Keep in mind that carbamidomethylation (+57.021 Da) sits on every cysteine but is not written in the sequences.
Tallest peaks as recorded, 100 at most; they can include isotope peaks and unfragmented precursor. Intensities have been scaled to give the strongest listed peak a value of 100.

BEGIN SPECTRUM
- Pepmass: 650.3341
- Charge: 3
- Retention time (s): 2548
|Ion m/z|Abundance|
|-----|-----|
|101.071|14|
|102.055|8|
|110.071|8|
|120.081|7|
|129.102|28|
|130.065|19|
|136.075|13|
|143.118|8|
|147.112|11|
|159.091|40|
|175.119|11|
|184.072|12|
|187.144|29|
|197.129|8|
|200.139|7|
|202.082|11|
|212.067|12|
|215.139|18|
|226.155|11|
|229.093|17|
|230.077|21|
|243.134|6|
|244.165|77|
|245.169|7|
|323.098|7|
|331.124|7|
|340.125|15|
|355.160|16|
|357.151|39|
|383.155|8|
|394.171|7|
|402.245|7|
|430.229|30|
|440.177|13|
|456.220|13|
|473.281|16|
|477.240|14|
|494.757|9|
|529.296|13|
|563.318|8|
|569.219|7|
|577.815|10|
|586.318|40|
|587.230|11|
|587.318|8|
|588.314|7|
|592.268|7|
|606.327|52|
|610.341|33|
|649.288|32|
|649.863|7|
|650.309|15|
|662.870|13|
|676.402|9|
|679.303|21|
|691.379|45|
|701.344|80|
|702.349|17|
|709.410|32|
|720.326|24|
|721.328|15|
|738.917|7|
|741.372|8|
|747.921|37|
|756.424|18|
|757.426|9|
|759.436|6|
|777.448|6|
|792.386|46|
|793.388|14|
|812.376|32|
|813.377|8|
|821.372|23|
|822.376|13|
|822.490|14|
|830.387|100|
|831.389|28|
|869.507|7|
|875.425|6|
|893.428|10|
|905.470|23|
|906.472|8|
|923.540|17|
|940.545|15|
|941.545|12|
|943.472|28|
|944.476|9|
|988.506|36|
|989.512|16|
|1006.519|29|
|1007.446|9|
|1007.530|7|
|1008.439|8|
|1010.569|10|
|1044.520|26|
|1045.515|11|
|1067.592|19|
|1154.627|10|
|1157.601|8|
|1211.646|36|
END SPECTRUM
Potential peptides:
- NDTGKYILTIEN[Deamidated]GVGEPK (near certain, 99%)
Modified residues: deamidation on N12
Molecular formula: C85H137N21O31
Calculated monoisotopic mass: 1947.9789 Da
Precursor mass error: +0.8 ppm
Intensity explained: 50%
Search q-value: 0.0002
Protein match: Titin (TTN, Q8WZ42)
Order not fixed by the main ion series: N1-D2, G4-Y6, G15-E16
Annotation: 147.11: y1, 244.17: y2, 430.23: y4, 529.30: y5, 586.32: y6, 701.34: y7, 830.39: y8, 943.47: y9, 1044.52: y10, 1157.60: y11, 230.08: b2, 331.12: b3, 679.30: b6, 792.39: b7, 905.47: b8, 1006.52: b9, 129.10: y1-18, 226.16: y2-18, 812.38: y8-18, 212.07: b2-18, 988.51: b9-18, 494.76: b9-18(2+), 893.43: b17-17(2+), 202.08: a2, 187.14: int(LT-28), 197.13: int(LT-18), 215.14: int(LT), 243.13: int(IE), 102.06: immonium E, 136.08: immonium Y, 245.17: y2 M+1, 587.32: y6 M+1, 702.35: y7 M+1, 793.39: b7 M+1, 813.38: y8-18 M+1, 831.39: y8 M+1, 906.47: b8 M+1, 944.48: y9 M+1, 989.51: b9-18 M+1, 1007.53: b9 M+1, 1045.52: y10 M+1

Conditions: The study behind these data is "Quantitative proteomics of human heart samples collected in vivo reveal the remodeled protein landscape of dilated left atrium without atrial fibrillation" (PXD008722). Sample: Homo sapiens. Conditions of this sample: material: right atrium biopsy; clinical group: mitral valve regurgitation; fraction: 4. The peptides come from proteins digested with trypsin. Acquisition: HCD on Q Exactive.